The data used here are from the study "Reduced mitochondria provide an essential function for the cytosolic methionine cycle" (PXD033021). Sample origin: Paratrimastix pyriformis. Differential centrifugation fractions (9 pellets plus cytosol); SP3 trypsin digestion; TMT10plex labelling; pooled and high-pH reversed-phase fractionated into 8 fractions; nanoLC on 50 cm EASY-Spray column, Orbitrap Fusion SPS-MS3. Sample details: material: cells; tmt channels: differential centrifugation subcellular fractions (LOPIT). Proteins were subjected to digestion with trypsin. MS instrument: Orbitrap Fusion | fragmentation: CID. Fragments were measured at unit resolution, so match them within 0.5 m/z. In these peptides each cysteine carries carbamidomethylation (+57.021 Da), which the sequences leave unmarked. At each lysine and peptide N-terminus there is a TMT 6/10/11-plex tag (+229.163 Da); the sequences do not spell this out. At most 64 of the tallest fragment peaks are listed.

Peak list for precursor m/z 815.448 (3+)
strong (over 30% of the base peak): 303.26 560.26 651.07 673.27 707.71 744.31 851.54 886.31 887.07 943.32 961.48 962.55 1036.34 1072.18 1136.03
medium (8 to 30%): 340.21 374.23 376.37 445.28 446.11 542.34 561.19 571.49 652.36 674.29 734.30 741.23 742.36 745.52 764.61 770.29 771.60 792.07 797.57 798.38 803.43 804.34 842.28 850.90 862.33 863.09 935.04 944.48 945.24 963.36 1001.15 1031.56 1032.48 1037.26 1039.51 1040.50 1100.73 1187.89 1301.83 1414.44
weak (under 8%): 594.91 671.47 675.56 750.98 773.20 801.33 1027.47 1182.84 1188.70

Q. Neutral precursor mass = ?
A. A neutral mass of 2443.322 Da follows from (m/z − 1.00728) × 3.

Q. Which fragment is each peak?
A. 303.26 -> y3 +GAR, 374.23 -> y4 +A, 445.28 -> y5 +A, 560.26 -> y6 +D, 673.27 -> y7 +L, 744.31 -> y8 +A, 1031.56 -> y11 +SEA, 742.36 -> y15++, 792.07 -> y16++ +V, 571.49 -> b3 +VEL, 734.30 -> b4 +Y, 862.33 -> b5 +Q, 961.48 -> b6 +V, 651.07 -> b9++ +PEL, 707.71 -> b10++ +L, 750.98 -> b11++ +S, 850.90 -> b13++ +EA, 886.31 -> b14++ +A, 943.32 -> b15++ +L, 1036.34 -> b17++ +DA, 1136.03 -> b20++ +AGA, 1040.50 -> b7-H2O, 561.19 -> y6 isotope, 674.29 -> y7 isotope, 962.55 -> b6 isotope

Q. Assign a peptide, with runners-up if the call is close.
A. VELYQVPELLSEAALDAAGAR, very strong

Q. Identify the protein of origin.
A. deoxyribose-phosphate aldolase (PAPYR_5681, A0ABQ8ULX1), residues 16 to 36.

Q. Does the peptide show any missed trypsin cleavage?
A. Zero missed sites.

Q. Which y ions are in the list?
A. y3, y4, y5, y6, y7, y8, y11, y15 and y16.